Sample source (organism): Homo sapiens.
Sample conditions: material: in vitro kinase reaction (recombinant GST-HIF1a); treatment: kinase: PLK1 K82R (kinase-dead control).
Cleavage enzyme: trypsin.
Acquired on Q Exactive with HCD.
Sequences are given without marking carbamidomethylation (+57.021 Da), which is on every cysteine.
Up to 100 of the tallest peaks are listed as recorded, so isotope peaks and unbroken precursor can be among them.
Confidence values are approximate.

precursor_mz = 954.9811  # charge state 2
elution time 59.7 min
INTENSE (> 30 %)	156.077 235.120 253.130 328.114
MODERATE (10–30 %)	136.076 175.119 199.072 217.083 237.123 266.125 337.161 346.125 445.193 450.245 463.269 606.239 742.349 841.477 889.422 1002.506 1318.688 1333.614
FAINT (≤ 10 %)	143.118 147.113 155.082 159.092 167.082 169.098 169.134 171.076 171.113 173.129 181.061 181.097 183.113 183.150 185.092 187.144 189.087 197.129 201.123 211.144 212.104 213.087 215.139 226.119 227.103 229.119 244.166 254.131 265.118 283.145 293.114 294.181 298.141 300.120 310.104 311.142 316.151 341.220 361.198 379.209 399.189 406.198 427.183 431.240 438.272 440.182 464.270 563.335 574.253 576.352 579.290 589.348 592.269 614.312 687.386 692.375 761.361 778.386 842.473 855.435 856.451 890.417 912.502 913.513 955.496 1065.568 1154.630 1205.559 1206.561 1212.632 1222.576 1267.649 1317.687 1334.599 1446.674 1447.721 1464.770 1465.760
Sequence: ESEVFYELAHQLPLPH
Estimated confidence: 99%
PTMs: none
Theoretical neutral mass: 1907.9418 Da
Intensity explained: 65%
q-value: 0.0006
Source protein: Hypoxia-inducible factor 1-alpha (HIF1A, Q16665)
Position in protein: 33-48
Cleavage: one end was not made by the enzyme
Order not shown by the fragments: E1-S2, E7-L8, P13-L14
Assigned peaks:
  156.077 y1
  253.130 y2
  463.269 y4
  576.352 y5
  841.477 y7
  912.502 y8
  1154.630 y10
  1317.687 y11
  1464.770 y12
  217.083 b2
  346.125 b3
  445.193 b4
  592.269 b5
  1205.559 b10
  1333.614 b11
  1446.674 b12
  235.120 y2-H2O
  687.386 y6-NH3
  1447.721 y12-NH3
  199.072 b2-H2O
  328.114 b3-H2O
  427.183 b4-H2O
  574.253 b5-H2O
  189.087 a2
  183.150 internal-LP-CO
  201.123 internal-EV-CO
  211.144 internal-LP
  229.119 internal-EV
  265.118 internal-YE-CO
  266.125 internal-HQ
  283.145 internal-FY-CO
  293.114 internal-YE
  298.141 internal-SEV-H2O
  311.142 internal-FY
  316.151 internal-SEV
  337.161 internal-AHQ
  379.209 internal-HQL
  406.198 internal-YEL
  440.182 internal-FYE
  450.245 internal-LAHQ
  136.076 imm(Y)
  254.131 y2 iso1
  464.270 y4 iso1
  842.473 y7 iso1
  913.513 y8 iso1
  1206.561 b10 iso1
  1318.688 y11 iso1